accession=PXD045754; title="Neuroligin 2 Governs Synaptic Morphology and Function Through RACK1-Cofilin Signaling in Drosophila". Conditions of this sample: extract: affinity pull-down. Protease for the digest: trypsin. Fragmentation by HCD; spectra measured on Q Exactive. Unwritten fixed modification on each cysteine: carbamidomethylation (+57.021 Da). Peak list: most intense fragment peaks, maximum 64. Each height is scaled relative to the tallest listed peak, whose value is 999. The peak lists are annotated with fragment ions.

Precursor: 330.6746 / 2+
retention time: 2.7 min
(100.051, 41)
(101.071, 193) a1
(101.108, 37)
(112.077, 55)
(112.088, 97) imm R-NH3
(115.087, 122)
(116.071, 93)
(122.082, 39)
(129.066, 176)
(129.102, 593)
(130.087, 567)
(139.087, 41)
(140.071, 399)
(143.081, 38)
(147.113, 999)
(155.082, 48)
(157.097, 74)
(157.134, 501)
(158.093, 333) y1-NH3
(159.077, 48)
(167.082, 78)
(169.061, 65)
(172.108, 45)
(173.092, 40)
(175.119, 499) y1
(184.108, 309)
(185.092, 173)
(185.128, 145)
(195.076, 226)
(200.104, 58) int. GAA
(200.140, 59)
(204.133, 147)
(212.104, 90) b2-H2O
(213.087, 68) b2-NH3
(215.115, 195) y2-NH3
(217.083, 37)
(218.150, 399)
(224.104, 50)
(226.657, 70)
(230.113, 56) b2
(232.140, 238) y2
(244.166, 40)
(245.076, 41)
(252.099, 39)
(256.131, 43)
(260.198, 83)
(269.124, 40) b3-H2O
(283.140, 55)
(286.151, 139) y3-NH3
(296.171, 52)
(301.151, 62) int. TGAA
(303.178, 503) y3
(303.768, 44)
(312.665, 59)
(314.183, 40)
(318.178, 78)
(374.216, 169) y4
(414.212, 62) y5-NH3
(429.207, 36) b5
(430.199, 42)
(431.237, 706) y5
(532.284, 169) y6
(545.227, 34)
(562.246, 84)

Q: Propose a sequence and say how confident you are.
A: QTGAAGR
Confidence in the match: 99%

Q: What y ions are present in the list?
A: y1, y2, y3, y4, y5 and y6.